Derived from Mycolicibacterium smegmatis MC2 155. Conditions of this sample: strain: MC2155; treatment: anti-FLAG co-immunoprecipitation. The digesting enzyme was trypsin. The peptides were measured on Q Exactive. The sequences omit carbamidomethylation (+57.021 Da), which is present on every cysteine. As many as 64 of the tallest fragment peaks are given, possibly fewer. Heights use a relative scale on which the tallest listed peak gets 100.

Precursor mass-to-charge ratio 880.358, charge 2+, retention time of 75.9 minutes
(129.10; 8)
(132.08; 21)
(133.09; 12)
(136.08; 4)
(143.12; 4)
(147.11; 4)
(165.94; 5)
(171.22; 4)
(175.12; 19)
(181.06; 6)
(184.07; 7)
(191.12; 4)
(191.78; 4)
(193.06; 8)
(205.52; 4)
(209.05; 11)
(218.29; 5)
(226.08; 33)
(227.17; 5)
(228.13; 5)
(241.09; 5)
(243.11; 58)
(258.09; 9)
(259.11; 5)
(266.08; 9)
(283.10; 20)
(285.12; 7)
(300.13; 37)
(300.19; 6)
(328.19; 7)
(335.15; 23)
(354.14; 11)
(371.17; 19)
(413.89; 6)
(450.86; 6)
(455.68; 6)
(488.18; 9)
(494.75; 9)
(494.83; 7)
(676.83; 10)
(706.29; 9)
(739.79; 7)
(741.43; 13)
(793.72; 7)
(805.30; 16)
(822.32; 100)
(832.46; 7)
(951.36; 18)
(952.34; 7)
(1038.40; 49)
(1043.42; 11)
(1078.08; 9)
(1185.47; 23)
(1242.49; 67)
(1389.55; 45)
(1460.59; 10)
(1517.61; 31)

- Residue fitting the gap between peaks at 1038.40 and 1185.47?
  They sit 147.07 apart, and that matches phenylalanine (F) (residue mass 147.07).

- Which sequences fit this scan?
  NQGAFGFSEPCTECR (0.99)

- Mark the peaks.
  - y6, 822.32
- y10, 1242.49
- b2, 243.11
- y8, 1038.40
- y11, 1389.55
- b3, 300.13
- b2-NH3, 226.08
- y13, 1517.61
- y9, 1185.47
- y2, 335.15
- b3-NH3, 283.10
- b4, 371.17
- y1, 175.12
- y7, 951.36
- y6-NH3, 805.30
- b4-NH3, 354.14
- y12, 1460.59
- internal PC, 258.09
- internal EPCT, 488.18

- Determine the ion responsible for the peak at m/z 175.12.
  The peak at m/z 175.12 is the ion y1, which here means the last residue (R), charge 1+.